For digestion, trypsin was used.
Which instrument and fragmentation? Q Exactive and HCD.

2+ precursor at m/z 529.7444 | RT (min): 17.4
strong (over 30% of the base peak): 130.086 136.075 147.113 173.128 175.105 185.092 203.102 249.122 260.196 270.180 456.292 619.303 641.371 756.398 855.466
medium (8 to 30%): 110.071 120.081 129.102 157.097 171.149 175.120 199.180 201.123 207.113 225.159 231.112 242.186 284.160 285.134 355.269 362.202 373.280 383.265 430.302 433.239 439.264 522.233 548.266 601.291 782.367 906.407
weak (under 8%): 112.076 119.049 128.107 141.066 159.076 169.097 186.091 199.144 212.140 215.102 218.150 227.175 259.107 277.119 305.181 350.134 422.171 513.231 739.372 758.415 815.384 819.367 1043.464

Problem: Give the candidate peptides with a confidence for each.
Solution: EFYADAGSAK
Confidence: 0.99
Other contenders: -

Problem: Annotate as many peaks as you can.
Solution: [(120.08, "immonium F"), (129.10, "y1-H2O"), (130.09, "y1-NH3"), (136.08, "immonium Y"), (147.11, "y1"), (201.12, "y2-NH3"), (218.15, "y2"), (249.12, "a2"), (259.11, "b2-H2O"), (277.12, "b2"), (305.18, "y3"), (350.13, "internal-YAD"), (362.20, "y4"), (422.17, "b3-H2O"), (433.24, "y5"), (548.27, "y6"), (601.29, "y7-H2O"), (619.30, "y7"), (782.37, "y8")]